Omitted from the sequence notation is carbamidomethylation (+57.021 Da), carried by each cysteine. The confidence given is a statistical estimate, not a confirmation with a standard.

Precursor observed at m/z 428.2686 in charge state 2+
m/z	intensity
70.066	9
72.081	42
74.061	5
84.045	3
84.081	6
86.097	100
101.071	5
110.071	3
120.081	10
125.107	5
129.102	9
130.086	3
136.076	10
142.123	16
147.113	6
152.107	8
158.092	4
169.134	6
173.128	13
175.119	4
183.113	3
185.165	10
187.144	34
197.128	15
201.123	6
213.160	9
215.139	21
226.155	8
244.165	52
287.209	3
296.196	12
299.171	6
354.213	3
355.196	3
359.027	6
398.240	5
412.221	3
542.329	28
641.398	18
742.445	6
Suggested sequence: LTVANLPK
Probability: 0.99
Share of listed intensity explained: 79% | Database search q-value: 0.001 | Measured neutral mass: 854.523 Da | Order taken from the database: A4-L6
Peak labels: 70.07 = immonium P, 72.08 = immonium V, 74.06 = immonium T, 84.08 = immonium K-17, 86.10 = immonium L/I, 129.10 = y1-18, 130.09 = y1-17, 147.11 = y1, 173.13 = int(TV-28), 183.11 = int(TV-18), 187.14 = a2, 197.13 = b2-18, 201.12 = int(TV), 215.14 = b2, 226.16 = y2-18, 244.17 = y2, 296.20 = b3-18, 299.17 = int(ANL), 398.24 = int(VANL), 542.33 = y5, 641.40 = y6, 742.45 = y7

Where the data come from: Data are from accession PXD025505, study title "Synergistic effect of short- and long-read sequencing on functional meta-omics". Proteins co-extracted from frozen feces (Qiagen AllPrep, APP buffer precipitation); 1 µg run into one SDS gel band, in-gel reduction, alkylation and trypsin digestion; nanoLC-MS/MS with a 120 min gradient on a Q Exactive HF, data-dependent top-10. The sample: organism: human gut metagenome; material: feces; clinical group: healthy; extract: protein fraction from sequential DNA/RNA/protein extraction, in-gel tryptic digest. Proteolytic enzyme: trypsin. Analysis was carried out on Q Exactive HF.